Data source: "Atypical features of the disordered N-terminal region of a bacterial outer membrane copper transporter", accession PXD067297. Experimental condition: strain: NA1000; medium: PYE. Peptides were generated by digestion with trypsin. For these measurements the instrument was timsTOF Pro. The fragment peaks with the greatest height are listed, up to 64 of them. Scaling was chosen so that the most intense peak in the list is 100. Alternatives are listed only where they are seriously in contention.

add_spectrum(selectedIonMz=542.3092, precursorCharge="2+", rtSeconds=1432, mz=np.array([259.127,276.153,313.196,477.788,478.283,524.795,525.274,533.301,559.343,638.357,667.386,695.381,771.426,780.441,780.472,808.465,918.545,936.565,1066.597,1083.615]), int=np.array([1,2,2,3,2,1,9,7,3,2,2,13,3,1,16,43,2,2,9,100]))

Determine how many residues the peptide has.
Peptide length = 10 residues.

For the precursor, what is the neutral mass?
It comes to 1082.604 Da, via (m/z − 1.00728) × 2.

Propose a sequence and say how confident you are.
GVRPDLGLKE
ID confidence: 99%

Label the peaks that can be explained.
259.13,y2-NH3
276.15,y2
313.20,b3
525.27,b5
533.30,precursor-H2O²⁺
559.34,y5
638.36,b6
667.39,a7
695.38,b7
771.43,y7
780.47,a8
808.47,b8
918.55,b9-H2O
936.57,b9
1083.62,precursor

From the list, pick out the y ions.
y2, y5 and y7.

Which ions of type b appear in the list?
b3, b5, b6, b7, b8 and b9.

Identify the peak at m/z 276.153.
The peak at m/z 276.153 is the ion y2, which here means the last 2 residues (KE), charge 1+.

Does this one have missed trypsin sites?
Cleavage did not occur after K9; the total is 1.